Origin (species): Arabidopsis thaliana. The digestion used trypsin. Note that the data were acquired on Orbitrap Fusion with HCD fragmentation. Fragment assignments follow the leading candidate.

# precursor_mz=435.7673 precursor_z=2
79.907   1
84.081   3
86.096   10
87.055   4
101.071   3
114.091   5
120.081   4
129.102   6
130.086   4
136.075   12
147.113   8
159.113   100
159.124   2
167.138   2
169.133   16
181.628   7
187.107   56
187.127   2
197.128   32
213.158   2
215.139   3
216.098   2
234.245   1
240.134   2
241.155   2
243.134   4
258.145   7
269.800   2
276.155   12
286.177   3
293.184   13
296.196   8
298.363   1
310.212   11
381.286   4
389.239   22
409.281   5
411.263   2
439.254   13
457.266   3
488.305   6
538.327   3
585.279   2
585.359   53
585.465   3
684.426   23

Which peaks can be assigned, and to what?
a(2) 159.113; b(2) 187.107; y(5) 585.359; internal VP 197.128; y(6) 684.426; y(3) 389.239; internal VP-CO 169.133; internal PVIE 439.254; y(5)++ 293.184; y(2) 276.155; internal PVI 310.212; imm L/I 86.096; y(1) 147.113; internal VVP 296.196; y(2)-H2O 258.145; y(4) 488.305; y(1)-H2O 129.102; internal VPVI 409.281; y(1)-NH3 130.086; internal IE 243.134; b(3) 286.177; imm K-NH3 84.081; internal IE-CO 215.139; internal VI 213.158

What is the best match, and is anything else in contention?
  SVVPVIEK [0.99]